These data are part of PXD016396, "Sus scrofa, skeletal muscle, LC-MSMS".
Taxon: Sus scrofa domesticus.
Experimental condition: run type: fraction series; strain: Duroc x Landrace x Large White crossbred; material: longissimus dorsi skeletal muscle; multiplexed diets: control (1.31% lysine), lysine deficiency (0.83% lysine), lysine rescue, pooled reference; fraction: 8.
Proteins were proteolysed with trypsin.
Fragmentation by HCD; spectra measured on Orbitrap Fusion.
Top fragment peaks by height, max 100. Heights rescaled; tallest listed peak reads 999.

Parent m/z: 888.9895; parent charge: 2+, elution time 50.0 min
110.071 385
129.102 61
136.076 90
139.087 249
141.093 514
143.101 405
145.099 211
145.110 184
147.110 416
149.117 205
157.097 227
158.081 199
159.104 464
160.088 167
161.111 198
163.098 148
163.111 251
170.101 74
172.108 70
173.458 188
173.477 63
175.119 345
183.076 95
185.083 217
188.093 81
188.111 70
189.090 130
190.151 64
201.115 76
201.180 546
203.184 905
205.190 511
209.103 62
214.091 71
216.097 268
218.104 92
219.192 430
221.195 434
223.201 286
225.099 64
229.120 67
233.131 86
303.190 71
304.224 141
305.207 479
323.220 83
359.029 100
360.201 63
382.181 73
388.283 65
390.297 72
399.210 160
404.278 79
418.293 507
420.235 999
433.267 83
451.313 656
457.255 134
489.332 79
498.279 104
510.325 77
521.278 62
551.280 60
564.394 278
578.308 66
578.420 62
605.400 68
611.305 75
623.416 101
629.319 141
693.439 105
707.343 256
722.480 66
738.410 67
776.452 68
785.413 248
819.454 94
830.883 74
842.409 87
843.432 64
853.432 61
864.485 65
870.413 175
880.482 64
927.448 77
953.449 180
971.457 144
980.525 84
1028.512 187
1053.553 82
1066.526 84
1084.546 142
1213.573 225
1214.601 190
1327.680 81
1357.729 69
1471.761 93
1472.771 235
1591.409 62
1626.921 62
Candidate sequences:
1. (itraq8)-DTGEYTLELK(itraq8) (confidence 0.99)
Theoretical neutral mass: 1775.9767 Da | Precursor error: -6.9 ppm | Cleavages seen: 9 of 9 | Order not fixed by the main ion series: none
Marked peaks:
y1	451.31
y2	564.39
y3	693.44
y9	1357.73
b1	420.24
b2	521.28
b3	578.31
b4	707.34
b5	870.41
b6	971.46
b7	1084.55
b8	1213.57
b6-18	953.45
b7-18	1066.53
a5	842.41
precursor-17^2+	880.48
immonium Y	136.08
cleaved tag	305.21